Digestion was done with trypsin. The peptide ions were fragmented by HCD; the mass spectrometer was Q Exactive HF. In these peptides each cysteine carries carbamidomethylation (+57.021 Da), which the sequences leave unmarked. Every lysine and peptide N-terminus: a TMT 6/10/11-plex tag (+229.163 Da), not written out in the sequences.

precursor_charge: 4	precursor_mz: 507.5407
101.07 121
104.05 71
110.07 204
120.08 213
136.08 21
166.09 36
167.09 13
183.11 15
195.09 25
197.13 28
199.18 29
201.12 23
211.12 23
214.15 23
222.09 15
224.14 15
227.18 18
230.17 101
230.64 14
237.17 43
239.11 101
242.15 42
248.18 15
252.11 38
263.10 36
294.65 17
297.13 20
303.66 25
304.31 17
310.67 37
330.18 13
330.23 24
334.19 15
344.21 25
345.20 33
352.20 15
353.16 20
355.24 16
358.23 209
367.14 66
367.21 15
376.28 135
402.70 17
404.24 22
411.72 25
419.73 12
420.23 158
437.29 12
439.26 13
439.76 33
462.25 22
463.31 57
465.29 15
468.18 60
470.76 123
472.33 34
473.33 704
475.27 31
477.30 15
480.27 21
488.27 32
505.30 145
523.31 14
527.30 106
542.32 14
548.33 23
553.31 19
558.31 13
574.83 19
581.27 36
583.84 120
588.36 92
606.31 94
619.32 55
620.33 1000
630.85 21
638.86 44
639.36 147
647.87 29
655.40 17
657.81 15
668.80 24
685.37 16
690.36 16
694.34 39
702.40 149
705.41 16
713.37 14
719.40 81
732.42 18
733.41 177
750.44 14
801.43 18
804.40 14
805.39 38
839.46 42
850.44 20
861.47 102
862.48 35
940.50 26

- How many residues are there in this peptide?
  Residue count: 13.

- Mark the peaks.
  376.28 y1; 473.33 y2; 237.17 y2++; 588.36 y3; 702.40 y4; 839.46 y5; 420.23 y5++; 940.50 y6; 470.76 y6++; 527.30 y7++; 583.84 y8++; 647.87 y9++; 358.23 b1; 505.30 b2; 620.33 b3; 733.41 b4; 861.47 b5; 685.37 y4-NH3; 411.72 y5-NH3++; 574.83 y8-H2O++; 638.86 y9-H2O++; 639.36 y9-NH3++; 488.27 b2-NH3; 330.23 a1; 477.30 a2; 705.41 a4; 199.18 int LL-CO; 211.12 int TH-CO; 214.15 int IQ-CO; 227.18 int LL; 239.11 int TH; 242.15 int IQ; 252.11 int HN; 263.10 int FD; 334.19 int LTH-H2O; 352.20 int LTH; 353.16 int THN; 355.24 int IQL; 367.14 int HND; 465.29 int LLTH; 468.18 int THND; 101.07 imm(Q); 110.07 imm(H); 120.08 imm(F); 230.17 cleaved tag

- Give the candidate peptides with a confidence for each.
  - QFDIQLLTHNDPK, probability 0.99

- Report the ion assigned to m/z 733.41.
  m/z 733.41 is due to b4, that is, the first 4 residues (QFDI), charge 1+.